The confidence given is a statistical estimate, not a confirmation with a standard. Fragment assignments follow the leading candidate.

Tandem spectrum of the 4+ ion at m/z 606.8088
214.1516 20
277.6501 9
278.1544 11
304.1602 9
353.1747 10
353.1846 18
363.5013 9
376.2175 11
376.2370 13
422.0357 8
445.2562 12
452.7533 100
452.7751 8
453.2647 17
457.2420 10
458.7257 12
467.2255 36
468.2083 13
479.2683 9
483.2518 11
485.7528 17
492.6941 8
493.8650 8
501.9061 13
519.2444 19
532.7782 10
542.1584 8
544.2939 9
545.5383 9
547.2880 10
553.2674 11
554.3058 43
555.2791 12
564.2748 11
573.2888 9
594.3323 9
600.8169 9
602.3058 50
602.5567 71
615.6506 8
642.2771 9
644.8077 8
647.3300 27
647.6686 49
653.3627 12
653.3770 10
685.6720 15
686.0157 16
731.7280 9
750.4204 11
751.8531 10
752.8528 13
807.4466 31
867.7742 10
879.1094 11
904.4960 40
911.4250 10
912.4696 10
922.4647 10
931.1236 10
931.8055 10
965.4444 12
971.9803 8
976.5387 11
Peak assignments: y2 = 304.1602 | y4 = 554.3058 | y5 = 653.3770 | y6 = 750.4204 | y7 = 807.4466 | y8 = 904.4960 | y8 2+ = 452.7533 | y17 3+ = 647.3300 | y18 3+ = 685.6720 | y9-H2O 2+ = 479.2683 | b3-NH3 = 353.1846 | b4-H2O = 467.2255 | b4-NH3 = 468.2083 | b5-H2O = 564.2748 | b13-H2O 2+ = 751.8531 | a2 = 214.1516 | prec-H2O 4+ = 602.3058 | prec-NH3 4+ = 602.5567 | y17 3+ isotope = 647.6686
Candidate sequences:
#1 QLQDPWGHETKEAPGPVHLRE [0.90]
Modifications: none | Molecular formula: C107H162N32O33 | Calculated mass: 2423.1982 Da | Intensity explained: 55% | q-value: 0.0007 | Measured neutral mass: 2423.206 Da

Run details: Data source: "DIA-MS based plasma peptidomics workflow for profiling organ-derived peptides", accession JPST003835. In terms of species, the sample is from Mus musculus. Digestion: none; peptides measured without protease treatment. Spectra were acquired on timsTOF HT.